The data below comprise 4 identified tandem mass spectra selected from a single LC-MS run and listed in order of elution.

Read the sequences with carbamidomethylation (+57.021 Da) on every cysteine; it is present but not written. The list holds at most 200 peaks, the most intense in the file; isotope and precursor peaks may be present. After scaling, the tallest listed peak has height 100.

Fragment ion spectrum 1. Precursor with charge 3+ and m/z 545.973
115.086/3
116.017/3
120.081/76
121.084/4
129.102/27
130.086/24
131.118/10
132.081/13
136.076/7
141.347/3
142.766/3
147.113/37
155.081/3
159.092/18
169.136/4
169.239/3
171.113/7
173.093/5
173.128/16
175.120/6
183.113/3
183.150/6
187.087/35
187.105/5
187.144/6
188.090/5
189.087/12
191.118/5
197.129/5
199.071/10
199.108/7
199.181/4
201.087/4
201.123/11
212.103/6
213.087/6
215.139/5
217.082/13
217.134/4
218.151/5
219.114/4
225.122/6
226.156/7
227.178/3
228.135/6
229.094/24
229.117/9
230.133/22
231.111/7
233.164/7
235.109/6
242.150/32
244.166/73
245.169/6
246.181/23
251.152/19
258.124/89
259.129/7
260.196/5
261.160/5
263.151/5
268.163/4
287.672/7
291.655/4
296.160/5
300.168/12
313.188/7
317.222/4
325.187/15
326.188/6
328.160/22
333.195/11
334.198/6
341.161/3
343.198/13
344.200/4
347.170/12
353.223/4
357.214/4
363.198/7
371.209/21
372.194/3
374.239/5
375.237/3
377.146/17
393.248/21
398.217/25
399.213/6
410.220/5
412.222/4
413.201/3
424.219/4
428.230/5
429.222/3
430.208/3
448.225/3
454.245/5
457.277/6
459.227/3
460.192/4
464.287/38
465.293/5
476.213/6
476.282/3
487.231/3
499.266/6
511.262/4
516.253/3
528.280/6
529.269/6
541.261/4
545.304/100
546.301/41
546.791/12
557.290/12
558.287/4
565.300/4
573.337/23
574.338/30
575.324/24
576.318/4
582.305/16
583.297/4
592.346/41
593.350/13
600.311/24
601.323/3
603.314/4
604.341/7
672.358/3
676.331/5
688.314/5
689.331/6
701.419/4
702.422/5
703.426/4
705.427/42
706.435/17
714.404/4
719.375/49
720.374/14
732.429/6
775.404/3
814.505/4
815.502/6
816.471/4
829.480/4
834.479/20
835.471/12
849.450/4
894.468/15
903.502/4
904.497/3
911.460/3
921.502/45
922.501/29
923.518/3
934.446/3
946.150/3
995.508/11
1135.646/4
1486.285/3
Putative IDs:
- AWIQTLSELQAFVK via the M+2 peak - 99%
Chemical formula: C77H120N18O21
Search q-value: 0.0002
Measured neutral mass: 1634.897 Da (M+2 peak)
Fragment assignments: 147.113: y1 +K, 246.181: y2 +V, 393.248: y3 +F, 197.129: y3^2, 464.287: y4 +A, 592.346: y5 +Q, 705.427: y6 +L, 353.223: y6^2, 834.479: y7 +E, 921.502: y8 +S, 1135.646: y10 +TL, 258.124: b2 +AW, 371.209: b3 +I, 499.266: b4 +Q, 600.311: b5 +T, 129.102: y1-H2O, 130.086: y1-NH3, 375.237: y3-H2O, 575.324: y5-NH3, 816.471: y7-H2O, 903.502: y8-H2O, 582.305: b5-H2O, 911.460: b8-H2O, 230.133: a2, 545.304: precursor^3, 173.128: internal LS-CO, 183.113: internal LS-H2O, 187.144: internal TL-CO, 189.087: internal SE-CO, 191.118: internal AF-CO, 199.071: internal SE-H2O, 201.123: internal LS, 215.139: internal TL, 217.082: internal SE, 219.114: internal AF, 242.150: internal IQ, 300.168: internal WI, 313.188: internal LQA, 325.187: internal IQT-H2O, 343.198: internal IQT, 347.170: internal QAF, 428.230: internal WIQ, 120.081: immonium F, 159.092: immonium W, 121.084: immonium F isotope, 259.129: b2 isotope, 326.188: internal IQT-H2O isotope, 344.200: internal IQT isotope, 465.293: y4 isotope, 593.350: y5 isotope, 706.435: y6 isotope, 922.501: y8 isotope

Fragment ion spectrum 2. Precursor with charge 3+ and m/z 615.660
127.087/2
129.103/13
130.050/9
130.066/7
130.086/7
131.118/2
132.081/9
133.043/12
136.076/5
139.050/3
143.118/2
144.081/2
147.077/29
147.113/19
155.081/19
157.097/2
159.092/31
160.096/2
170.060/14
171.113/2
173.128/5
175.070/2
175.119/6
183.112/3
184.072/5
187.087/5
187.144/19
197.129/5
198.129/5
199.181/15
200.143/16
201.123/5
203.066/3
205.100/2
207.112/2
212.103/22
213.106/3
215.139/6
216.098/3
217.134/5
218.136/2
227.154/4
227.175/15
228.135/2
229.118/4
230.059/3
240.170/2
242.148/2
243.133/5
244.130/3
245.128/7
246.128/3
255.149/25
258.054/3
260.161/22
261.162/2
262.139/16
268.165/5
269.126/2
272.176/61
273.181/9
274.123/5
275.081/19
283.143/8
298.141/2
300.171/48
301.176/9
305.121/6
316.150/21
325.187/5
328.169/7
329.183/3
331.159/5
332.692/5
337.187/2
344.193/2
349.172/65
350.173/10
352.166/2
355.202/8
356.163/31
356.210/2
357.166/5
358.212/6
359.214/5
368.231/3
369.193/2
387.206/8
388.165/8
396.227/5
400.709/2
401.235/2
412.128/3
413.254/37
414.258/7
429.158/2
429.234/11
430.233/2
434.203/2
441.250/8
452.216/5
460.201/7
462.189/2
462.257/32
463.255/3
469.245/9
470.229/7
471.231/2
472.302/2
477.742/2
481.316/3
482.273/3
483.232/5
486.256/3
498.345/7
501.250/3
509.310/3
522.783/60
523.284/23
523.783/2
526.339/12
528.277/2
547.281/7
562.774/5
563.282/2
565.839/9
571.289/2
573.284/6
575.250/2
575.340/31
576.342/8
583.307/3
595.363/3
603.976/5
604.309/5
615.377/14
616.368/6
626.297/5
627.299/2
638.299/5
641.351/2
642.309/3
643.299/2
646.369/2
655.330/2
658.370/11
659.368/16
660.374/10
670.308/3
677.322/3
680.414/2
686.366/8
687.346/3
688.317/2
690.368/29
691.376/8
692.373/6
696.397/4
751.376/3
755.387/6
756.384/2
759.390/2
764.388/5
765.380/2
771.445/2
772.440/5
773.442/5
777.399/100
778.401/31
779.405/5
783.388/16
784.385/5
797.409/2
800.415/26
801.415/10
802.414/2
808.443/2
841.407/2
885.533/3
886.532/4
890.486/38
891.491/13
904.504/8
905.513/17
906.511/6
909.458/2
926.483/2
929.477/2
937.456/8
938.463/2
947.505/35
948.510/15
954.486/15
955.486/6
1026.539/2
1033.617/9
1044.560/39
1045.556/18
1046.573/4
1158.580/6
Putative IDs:
- WLLLCNPGLSDLISDK via the M+1 peak - 99%
Chemical formula: C83H134N20O25S
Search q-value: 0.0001
Measured neutral mass: 1843.958 Da (M+1 peak)
Fragment assignments: 147.113: y1 +K, 262.139: y2 +D, 349.172: y3 +S, 462.257: y4 +I, 575.340: y5 +L, 690.368: y6 +D, 777.399: y7 +S, 890.486: y8 +L, 947.505: y9 +G, 1044.560: y10 +P, 522.783: y10^2, 300.171: b2 +WL, 413.254: b3 +L, 526.339: b4 +L, 686.366: b5 +C, 800.415: b6 +N, 954.486: b8 +PG, 129.103: y1-H2O, 130.086: y1-NH3, 244.130: y2-H2O, 331.159: y3-H2O, 759.390: y7-H2O, 1026.539: y10-H2O, 571.289: y11-NH3^2, 764.388: y14-NH3^2, 783.388: b6-NH3, 937.456: b8-NH3, 272.176: a2, 498.345: a4, 127.087: internal PG-CO, 143.118: internal GL-CO, 155.081: internal PG, 171.113: internal GL, 173.128: internal LS-CO, 175.070: internal SD-CO, 183.112: internal LS-H2O, 199.181: internal LL-CO, 201.123: internal LS, 203.066: internal SD, 212.103: internal NP, 227.175: internal LL, 229.118: internal DL, 246.128: internal LC-CO, 268.165: internal PGL, 269.126: internal NPG, 274.123: internal LC, 275.081: internal CN, 298.141: internal LSD-H2O, 316.150: internal LSD, 387.206: internal LLC, 388.165: internal LCN, 429.158: internal CNPG, 429.234: internal LSDL, 501.250: internal LLCN, 583.307: internal PGLSDL, 133.043: immonium C(cam), 159.092: immonium W, 160.096: immonium W isotope, 213.106: internal NP isotope, 273.181: a2 isotope, 301.176: b2 isotope, 350.173: y3 isotope, 414.258: b3 isotope, 430.233: internal LSDL isotope, 523.284: y10^2 isotope, 523.783: y10^2 2nd isotope, 576.342: y5 isotope, 691.376: y6 isotope, 778.401: y7 isotope, 779.405: y7 2nd isotope, 784.385: b6-NH3 isotope, 801.415: b6 isotope, 802.414: b6 2nd isotope, 891.491: y8 isotope, 938.463: b8-NH3 isotope, 948.510: y9 isotope, 955.486: b8 isotope, 1045.556: y10 isotope

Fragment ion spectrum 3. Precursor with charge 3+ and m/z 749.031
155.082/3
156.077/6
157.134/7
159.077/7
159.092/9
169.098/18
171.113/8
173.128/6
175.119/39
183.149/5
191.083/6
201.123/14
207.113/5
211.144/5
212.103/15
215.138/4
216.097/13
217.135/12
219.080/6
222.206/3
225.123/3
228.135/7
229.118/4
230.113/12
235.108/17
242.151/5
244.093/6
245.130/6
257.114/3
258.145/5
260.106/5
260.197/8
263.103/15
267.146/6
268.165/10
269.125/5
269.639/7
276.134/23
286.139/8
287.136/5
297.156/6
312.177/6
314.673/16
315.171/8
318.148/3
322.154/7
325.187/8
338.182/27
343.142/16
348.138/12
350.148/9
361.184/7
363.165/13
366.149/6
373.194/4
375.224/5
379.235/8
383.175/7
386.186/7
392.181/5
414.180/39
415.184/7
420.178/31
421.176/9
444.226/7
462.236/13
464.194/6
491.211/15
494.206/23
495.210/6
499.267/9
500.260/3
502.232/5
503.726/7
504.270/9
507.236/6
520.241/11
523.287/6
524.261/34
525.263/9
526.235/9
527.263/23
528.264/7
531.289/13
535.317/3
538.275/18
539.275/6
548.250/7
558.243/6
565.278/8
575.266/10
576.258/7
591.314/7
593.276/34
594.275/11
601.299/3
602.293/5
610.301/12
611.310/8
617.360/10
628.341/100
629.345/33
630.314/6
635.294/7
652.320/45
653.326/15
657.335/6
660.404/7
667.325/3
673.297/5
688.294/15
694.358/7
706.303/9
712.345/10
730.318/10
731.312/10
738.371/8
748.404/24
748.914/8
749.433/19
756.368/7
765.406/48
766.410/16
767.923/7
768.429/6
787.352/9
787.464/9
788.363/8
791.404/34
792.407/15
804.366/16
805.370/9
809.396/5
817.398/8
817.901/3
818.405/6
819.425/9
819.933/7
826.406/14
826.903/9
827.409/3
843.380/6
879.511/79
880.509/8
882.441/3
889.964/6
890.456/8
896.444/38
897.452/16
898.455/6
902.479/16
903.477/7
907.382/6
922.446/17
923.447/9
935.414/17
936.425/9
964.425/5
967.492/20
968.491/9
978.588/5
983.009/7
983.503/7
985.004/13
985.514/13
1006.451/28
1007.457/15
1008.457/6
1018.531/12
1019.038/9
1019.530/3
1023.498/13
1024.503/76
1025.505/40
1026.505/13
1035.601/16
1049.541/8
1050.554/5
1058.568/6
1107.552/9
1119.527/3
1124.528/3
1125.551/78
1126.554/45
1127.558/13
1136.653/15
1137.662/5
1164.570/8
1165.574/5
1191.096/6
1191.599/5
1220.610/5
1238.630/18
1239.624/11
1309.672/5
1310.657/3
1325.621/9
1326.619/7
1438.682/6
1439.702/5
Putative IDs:
- MSFQVPGGMAITGAMLQWYR via the M+1 peak - 99%
Chemical formula: C101H154N26O26S3
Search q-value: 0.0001
Measured neutral mass: 2244.071 Da (M+1 peak)
Fragment assignments: 175.119: y1 +R, 338.182: y2 +Y, 524.261: y3 +W, 652.320: y4 +Q, 765.406: y5 +L, 896.444: y6 +M, 967.492: y7 +A, 1024.503: y8 +G, 1125.551: y9 +T, 1238.630: y10 +I, 1309.672: y11 +A, 826.406: y15^2, 219.080: b2 +MS, 366.149: b3 +F, 494.206: b4 +Q, 593.276: b5 +V, 804.366: b8 +PGG, 935.414: b9 +M, 1006.451: b10 +A, 1119.527: b11 +I, 507.236: y3-NH3, 635.294: y4-NH3, 318.148: y4-NH3^2, 712.345: y12-NH3^2, 817.398: y15-H2O^2, 348.138: b3-H2O, 575.266: b5-H2O, 673.297: b6-NH3, 730.318: b7-NH3, 787.352: b8-NH3, 191.083: a2, 565.278: a5, 212.103: internal PGG, 230.113: internal TGA, 260.106: internal GMA, 325.187: internal QVP, 343.142: internal PGGM, 363.165: internal SFQ, 414.180: internal PGGMA, 444.226: internal AMLQ, 462.236: internal SFQV, 527.263: internal PGGMAI, 159.092: immonium W, 415.184: internal PGGMA isotope, 495.210: b4 isotope, 525.263: y3 isotope, 528.264: internal PGGMAI isotope, 594.275: b5 isotope, 653.326: y4 isotope, 766.410: y5 isotope, 805.370: b8 isotope, 817.901: y15-H2O^2 isotope, 826.903: y15^2 isotope, 827.409: y15^2 2nd isotope, 897.452: y6 isotope, 898.455: y6 2nd isotope, 936.425: b9 isotope, 968.491: y7 isotope, 1007.457: b10 isotope, 1008.457: b10 2nd isotope, 1025.505: y8 isotope, 1026.505: y8 2nd isotope, 1126.554: y9 isotope, 1127.558: y9 2nd isotope, 1239.624: y10 isotope

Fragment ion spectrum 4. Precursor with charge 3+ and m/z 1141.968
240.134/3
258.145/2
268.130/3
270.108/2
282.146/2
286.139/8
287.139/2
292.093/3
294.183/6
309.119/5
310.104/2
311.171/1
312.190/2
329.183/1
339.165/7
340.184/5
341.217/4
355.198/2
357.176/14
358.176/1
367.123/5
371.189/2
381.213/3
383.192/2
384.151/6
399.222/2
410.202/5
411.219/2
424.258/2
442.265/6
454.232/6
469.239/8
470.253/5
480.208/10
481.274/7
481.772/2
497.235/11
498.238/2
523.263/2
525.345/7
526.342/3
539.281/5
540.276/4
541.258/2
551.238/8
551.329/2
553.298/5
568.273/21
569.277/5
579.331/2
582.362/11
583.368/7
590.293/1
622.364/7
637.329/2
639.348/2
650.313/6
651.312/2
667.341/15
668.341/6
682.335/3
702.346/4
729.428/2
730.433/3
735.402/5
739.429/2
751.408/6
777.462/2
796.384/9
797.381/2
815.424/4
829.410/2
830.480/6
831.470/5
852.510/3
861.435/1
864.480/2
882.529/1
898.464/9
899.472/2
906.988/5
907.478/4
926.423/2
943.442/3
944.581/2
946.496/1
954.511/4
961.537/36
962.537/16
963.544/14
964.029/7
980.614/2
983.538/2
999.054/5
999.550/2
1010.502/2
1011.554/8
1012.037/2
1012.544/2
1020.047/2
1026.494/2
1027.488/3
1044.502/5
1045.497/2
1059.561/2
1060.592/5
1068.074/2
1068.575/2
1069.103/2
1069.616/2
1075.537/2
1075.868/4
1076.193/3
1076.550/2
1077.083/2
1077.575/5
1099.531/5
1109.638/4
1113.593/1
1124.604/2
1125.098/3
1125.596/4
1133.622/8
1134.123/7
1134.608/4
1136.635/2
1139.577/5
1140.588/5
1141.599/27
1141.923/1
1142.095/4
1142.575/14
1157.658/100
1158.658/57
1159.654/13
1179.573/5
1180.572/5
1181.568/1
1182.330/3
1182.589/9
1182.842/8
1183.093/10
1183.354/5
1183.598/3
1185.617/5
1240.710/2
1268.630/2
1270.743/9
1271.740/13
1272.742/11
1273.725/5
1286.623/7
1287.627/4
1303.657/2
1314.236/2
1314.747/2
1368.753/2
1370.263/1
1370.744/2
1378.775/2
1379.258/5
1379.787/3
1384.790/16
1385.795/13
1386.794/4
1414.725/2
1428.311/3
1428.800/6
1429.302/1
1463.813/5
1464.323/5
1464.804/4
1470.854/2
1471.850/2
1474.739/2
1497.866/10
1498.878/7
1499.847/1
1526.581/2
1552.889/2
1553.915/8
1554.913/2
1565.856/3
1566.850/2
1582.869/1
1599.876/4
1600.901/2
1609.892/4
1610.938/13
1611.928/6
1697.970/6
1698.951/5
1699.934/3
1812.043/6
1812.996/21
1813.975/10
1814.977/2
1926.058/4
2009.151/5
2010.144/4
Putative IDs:
- NPDGLAVEFTIEKPTLSILNLPVPIEAQYIK via the M+1 peak - 99%
Chemical formula: C159H256N36O47
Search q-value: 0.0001
Measured neutral mass: 3422.882 Da (M+1 peak)
Fragment assignments: 622.364: y5, 751.408: y6 +E, 864.480: y7 +I, 961.537: y8 +P, 481.274: y8^2, 1060.592: y9 +V, 1157.658: y10 +P, 579.331: y10^2, 1270.743: y11 +L, 1384.790: y12 +N, 1497.866: y13 +L, 1610.938: y14 +I, 1697.970: y15 +S, 2009.151: y18 +PTL, 1240.710: y22^2, 1314.236: y23^2 +F, 1378.775: y24^2 +E, 1428.311: y25^2 +V, 1463.813: y26^2 +A, 384.151: b4, 497.235: b5 +L, 568.273: b6 +A, 667.341: b7 +V, 796.384: b8 +E, 943.442: b9 +F, 1044.502: b10 +T, 1286.623: b12 +IE, 1414.725: b13 +K, 906.988: b17^2, 1020.047: b19^2 +IL, 1077.083: b20^2 +N, 1133.622: b21^2 +L, 1370.263: y24-NH3^2, 309.119: b3-H2O, 310.104: b3-NH3, 367.123: b4-NH3, 480.208: b5-NH3, 551.238: b6-NH3, 650.313: b7-NH3, 926.423: b9-NH3, 1026.494: b10-H2O, 1027.488: b10-NH3, 1139.577: b11-H2O, 1268.630: b12-H2O, 898.464: b17-NH3^2, 954.511: b18-H2O^2, 1011.554: b19-NH3^2, 1068.074: b20-H2O^2, 1124.604: b21-H2O^2, 1125.098: b21-NH3^2, 469.239: a5, 540.276: a6, 639.348: a7, 240.134: internal EK-H2O, 258.145: internal EK, 270.108: internal PDG, 286.139: internal DGL, 294.183: internal PVP, 312.190: internal PTL, 341.217: internal ILN, 355.198: internal EKP, 357.176: internal DGLA, 383.192: internal PDGL, 399.222: internal PTLS, 424.258: internal NLPV, 454.232: internal PDGLA, 539.281: internal PIEAQ, 553.298: internal PDGLAV, 702.346: internal PIEAQY, 287.139: internal DGL isotope, 358.176: internal DGLA isotope, 481.772: y8^2 isotope, 498.238: b5 isotope, 569.277: b6 isotope, 651.312: b7-NH3 isotope, 668.341: b7 isotope, 797.381: b8 isotope, 962.537: y8 isotope, 963.544: y8 2nd isotope, 1045.497: b10 isotope, 1068.575: b20-H2O^2 isotope, 1077.575: b20^2 isotope, 1125.596: b21-NH3^2 isotope, 1134.123: b21^2 isotope, 1140.588: b11-H2O isotope, 1158.658: y10 isotope, 1159.654: y10 2nd isotope, 1271.740: y11 isotope, 1272.742: y11 2nd isotope, 1287.627: b12 isotope, 1314.747: y23^2 isotope, 1385.795: y12 isotope, 1386.794: y12 2nd isotope, 1464.323: y26^2 isotope, 1498.878: y13 isotope, 1611.928: y14 isotope, 2010.144: y18 isotope

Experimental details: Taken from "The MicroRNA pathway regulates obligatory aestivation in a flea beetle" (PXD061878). The sample under study is from Psylliodes chrysocephalus. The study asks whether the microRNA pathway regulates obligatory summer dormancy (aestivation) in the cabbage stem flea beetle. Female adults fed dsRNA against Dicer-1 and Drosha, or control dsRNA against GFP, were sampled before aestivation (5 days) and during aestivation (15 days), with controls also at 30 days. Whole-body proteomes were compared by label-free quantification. The sample: material: whole body, adult females (pool of 4). Protease: trypsin. Fragmentation was carried out by HCD, with Q Exactive as the instrument.